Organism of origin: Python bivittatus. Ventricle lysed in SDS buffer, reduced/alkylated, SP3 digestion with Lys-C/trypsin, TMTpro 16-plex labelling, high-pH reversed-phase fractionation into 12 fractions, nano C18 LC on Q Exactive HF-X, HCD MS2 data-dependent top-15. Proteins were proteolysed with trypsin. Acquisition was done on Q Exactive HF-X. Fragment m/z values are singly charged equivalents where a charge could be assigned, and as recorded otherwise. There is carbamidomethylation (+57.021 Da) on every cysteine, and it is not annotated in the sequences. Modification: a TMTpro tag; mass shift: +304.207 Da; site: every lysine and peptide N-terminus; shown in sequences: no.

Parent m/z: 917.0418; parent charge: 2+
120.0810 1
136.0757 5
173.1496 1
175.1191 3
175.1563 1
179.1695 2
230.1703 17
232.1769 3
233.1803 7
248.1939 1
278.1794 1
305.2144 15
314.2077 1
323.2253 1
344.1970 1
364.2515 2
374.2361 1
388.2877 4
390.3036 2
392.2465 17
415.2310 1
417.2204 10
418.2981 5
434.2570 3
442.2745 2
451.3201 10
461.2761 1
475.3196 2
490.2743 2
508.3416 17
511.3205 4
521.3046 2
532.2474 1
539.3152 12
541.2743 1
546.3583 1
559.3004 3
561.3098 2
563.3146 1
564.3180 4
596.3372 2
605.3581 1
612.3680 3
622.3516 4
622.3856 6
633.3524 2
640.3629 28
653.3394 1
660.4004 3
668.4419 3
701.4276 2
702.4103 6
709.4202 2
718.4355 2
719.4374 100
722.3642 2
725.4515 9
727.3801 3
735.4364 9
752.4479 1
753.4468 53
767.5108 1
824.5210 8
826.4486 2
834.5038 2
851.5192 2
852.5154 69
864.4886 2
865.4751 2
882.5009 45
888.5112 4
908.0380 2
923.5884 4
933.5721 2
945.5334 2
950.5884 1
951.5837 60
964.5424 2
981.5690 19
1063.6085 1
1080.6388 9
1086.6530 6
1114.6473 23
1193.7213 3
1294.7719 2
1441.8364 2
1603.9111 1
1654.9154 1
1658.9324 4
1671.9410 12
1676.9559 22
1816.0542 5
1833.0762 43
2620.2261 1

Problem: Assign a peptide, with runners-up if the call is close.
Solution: SFTLVVYPNGK
Posterior probability: 99%
Other candidates: none

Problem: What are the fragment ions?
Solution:
mz,ion
451.3201,y1
508.3416,y2
622.3856,y3
719.4374,y4
882.5009,y5
981.5690,y6
1080.6388,y7
1193.7213,y8
1294.7719,y9
1441.8364,y10
392.2465,b1
539.3152,b2
640.3629,b3
753.4468,b4
852.5154,b5
951.5837,b6
1114.6473,b7
605.3581,y3-NH3
701.4276,y4-H2O
702.4103,y4-NH3
865.4751,y5-NH3
964.5424,y6-NH3
1063.6085,y7-NH3
521.3046,b2-H2O
622.3516,b3-H2O
735.4364,b4-H2O
834.5038,b5-H2O
933.5721,b6-H2O
364.2515,a1
511.3205,a2
612.3680,a3
725.4515,a4
824.5210,a5
923.5884,a6
1086.6530,a7
908.0380,parent-H2O++
1833.0762,parent
314.2077,int. TLV
461.2761,int. FTLV
120.0810,imm F
136.0757,imm Y
305.2144,tag ion